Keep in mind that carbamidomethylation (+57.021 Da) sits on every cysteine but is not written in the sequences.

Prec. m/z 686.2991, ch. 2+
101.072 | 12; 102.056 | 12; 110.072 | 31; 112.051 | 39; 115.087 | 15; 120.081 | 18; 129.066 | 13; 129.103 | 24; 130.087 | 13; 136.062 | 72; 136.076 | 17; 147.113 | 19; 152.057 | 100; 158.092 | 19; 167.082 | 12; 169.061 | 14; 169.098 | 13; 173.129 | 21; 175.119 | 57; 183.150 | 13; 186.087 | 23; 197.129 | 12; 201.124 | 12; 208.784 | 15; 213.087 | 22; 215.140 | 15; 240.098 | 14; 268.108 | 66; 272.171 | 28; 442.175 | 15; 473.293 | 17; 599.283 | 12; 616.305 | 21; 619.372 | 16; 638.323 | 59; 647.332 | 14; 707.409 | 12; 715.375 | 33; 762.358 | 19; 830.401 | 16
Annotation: 175.119 y1 +R, 599.283 y5, 762.358 y6 +Y, 201.124 b2 +SL, 158.092 y1-NH3, 173.129 a2, 102.056 imm E, 110.072 imm H, 136.076 imm Y
Plausible peptides:
* SLS[Phospho]EIYEAHSR	0.60
* S[Phospho]LSEIYEAHSR	0.25
Positional isomers that this scan does not fully resolve.
Observed mass: 1370.584 Da

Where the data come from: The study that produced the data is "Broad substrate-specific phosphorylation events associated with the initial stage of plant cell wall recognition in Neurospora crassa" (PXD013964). The sample analysed here came from Neurospora crassa. Sample details: strain: FGSC 2489; genotype: wild type; medium: Vogel's salts, pre-grown on 2% sucrose; treatment: cellobiose; dose: 0.5%; time: 2 minute; extract: IMAC phosphopeptide enrichment. Protease for the digest: trypsin. Analysis was carried out on Q Exactive.